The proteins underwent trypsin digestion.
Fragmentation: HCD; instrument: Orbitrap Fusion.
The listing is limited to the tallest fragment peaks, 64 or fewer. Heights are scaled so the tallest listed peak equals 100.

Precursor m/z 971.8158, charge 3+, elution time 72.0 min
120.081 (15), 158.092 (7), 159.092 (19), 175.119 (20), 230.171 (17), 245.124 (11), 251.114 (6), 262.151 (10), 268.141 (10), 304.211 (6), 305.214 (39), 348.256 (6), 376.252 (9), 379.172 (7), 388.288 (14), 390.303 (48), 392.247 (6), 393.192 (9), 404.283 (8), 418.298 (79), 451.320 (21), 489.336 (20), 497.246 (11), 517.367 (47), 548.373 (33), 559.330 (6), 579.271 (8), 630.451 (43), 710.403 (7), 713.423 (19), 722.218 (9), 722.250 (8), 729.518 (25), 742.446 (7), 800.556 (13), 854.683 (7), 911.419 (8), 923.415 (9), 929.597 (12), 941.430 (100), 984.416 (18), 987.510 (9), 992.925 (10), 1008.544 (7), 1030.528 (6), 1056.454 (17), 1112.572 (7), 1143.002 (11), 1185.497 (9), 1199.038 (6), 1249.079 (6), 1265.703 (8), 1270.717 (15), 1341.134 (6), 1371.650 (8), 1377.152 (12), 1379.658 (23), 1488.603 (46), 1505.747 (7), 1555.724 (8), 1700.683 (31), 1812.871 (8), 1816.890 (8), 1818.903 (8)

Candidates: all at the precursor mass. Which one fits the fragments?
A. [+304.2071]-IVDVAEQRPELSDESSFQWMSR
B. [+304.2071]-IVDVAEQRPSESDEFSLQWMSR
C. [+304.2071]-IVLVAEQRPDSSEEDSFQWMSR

It is C, [+304.2071]-IVLVAEQRPDSSEEDSFQWMSR.

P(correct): 99%
Marked peaks: 120.081 immonium F; 158.092 y1-NH3; 159.092 immonium W; 175.119 y1; 245.124 y2-NH3; 262.151 y2; 305.214 whole tag; 390.303 a1; 393.192 y3; 418.298 b1; 497.246 internal QRPD; 517.367 b2; 579.271 y4; 630.451 b3; 713.423 b10++; 729.518 b4; 800.556 b5; 923.415 y7-H2O; 929.597 b6; 941.430 y7; 984.416 y16-NH3++; 992.925 y16++; 1030.528 b16++; 1056.454 y8; 1185.497 y9; 1199.038 y20++; 1488.603 y12; 1700.683 y14